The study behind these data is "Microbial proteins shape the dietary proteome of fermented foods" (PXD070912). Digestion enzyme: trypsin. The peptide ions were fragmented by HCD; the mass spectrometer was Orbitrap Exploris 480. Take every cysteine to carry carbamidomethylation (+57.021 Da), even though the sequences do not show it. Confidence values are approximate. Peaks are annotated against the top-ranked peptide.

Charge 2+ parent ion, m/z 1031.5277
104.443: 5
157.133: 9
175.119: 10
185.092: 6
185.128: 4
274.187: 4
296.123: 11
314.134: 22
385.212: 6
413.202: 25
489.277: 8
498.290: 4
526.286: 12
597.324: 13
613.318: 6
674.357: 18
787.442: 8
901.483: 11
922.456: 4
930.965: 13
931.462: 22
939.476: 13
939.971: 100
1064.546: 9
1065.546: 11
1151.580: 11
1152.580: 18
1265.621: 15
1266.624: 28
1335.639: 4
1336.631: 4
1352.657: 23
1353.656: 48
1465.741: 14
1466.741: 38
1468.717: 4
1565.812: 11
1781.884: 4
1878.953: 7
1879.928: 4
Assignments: 157.133 (a2) | 175.119 (y1) | 185.128 (b2) | 274.187 (y2) | 296.123 (internal-PSE-H2O) | 314.134 (internal-PSE) | 413.202 (internal-PSEV) | 489.277 (y4) | 526.286 (internal-PSEVL) | 597.324 (b6) | 613.318 (internal-PSEVLS) | 674.357 (y6) | 787.442 (y7) | 901.483 (y8) | 930.965 (y17-NH3++) | 931.462 (y17-NH3++ isotope) | 939.476 (y17++) | 1064.546 (y9) | 1065.546 (y9 isotope) | 1151.580 (y10) | 1265.621 (y11) | 1352.657 (y12) | 1465.741 (y13)
Suggested sequence: AIPSEVLSNSYNLGQSQVR (99%)
PTMs: none | Elemental formula: C88H144N26O31 | Monoisotopic mass: 2061.0491 Da | Error: -4.0 ppm | Share of listed intensity explained: 50% | Bonds covered: 12 of 18